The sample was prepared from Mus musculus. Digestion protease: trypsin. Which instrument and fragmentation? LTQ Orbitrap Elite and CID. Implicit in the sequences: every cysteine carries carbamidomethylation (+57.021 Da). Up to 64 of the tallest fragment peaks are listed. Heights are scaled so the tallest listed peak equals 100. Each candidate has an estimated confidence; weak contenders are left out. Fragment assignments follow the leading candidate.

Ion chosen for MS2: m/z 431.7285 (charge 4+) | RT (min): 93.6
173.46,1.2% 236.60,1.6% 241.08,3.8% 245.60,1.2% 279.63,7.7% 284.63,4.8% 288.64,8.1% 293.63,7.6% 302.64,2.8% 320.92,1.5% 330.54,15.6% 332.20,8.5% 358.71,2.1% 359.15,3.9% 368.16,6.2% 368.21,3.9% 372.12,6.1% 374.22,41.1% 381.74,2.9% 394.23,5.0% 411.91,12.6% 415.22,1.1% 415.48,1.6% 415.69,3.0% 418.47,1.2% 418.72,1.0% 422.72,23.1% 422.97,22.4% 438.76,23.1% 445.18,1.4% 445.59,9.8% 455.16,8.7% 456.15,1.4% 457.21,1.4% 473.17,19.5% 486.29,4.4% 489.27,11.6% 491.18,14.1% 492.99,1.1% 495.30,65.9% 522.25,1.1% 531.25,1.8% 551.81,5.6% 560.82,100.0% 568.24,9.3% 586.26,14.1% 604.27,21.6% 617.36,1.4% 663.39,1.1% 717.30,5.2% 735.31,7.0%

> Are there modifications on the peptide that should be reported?
No, none to report.

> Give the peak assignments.
mz,ion
663.39,y6
332.20,y6(2+)
381.74,y7(2+)
438.76,y8(2+)
495.30,y9(2+)
330.54,y9(3+)
560.82,y10(2+)
374.22,y10(3+)
617.36,y11(2+)
411.91,y11(3+)
445.59,y12(3+)
489.27,y13(3+)
491.18,b4
604.27,b5
735.31,b6
241.08,b2-H2O
372.12,b3-H2O
473.17,b4-H2O
586.26,b5-H2O
717.30,b6-H2O

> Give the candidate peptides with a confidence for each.
EEMTLMLNVPKPGHK (99%)

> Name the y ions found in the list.
y6, y7, y8, y9, y10, y11, y12 and y13.